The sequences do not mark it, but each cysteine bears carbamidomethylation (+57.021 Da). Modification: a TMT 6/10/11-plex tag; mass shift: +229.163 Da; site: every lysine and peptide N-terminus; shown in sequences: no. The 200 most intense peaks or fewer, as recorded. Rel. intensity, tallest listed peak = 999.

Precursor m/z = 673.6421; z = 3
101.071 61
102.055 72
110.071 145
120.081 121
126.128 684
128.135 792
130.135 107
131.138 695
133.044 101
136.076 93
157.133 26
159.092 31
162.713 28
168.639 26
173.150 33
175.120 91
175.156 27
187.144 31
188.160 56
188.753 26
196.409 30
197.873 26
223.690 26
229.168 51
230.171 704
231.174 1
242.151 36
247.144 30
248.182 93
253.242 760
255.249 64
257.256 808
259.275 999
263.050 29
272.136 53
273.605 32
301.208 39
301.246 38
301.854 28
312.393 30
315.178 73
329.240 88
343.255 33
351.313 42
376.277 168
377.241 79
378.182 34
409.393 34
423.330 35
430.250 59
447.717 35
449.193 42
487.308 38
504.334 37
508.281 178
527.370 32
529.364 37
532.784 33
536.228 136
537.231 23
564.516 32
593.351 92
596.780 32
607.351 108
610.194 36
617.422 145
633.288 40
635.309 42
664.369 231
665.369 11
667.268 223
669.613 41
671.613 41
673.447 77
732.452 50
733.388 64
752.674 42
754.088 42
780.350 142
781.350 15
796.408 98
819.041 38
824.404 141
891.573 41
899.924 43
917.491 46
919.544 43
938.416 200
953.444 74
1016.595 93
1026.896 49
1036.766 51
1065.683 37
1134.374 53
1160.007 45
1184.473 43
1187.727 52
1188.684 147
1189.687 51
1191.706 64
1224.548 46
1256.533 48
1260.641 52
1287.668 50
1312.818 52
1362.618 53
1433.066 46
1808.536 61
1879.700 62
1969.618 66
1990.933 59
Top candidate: FMVGCEQGTIMSCNR
Est. probability: 0.99
Chemical formula: C79[13C]4H136N23[15N]O26S4
Error: -0.0 ppm
Backbone bonds with an ion: 12 of 14
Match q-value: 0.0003
Assignments: [(175.120, "y1"), (449.193, "y3"), (536.228, "y4"), (667.268, "y5"), (780.350, "y6"), (938.416, "y8"), (377.241, "b1"), (508.281, "b2"), (607.351, "b3"), (664.369, "b4"), (824.404, "b5"), (953.444, "b6"), (272.136, "y2-NH3"), (796.408, "a5"), (101.071, "immonium Q"), (102.055, "immonium E"), (120.081, "immonium F"), (133.044, "immonium C(cam)"), (230.171, "intact tag"), (126.128, "tag reporter"), (128.135, "tag reporter"), (130.135, "tag reporter"), (131.138, "tag reporter"), (231.174, "intact tag 13C"), (537.231, "y4 13C"), (665.369, "b4 13C"), (781.350, "y6 13C")]

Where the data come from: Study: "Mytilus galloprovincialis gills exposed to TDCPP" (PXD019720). Sample: Mytilus galloprovincialis. Experimental condition: run type: fraction series; material: gills; mixed conditions: control, solvent control (acetone) and TDCPP 10 µg/L at 7 and 28 days; extract: high pH reversed-phase peptide fraction; fraction: fraction 6. Proteolytic enzyme: trypsin. For these measurements the instrument was LTQ Orbitrap Elite.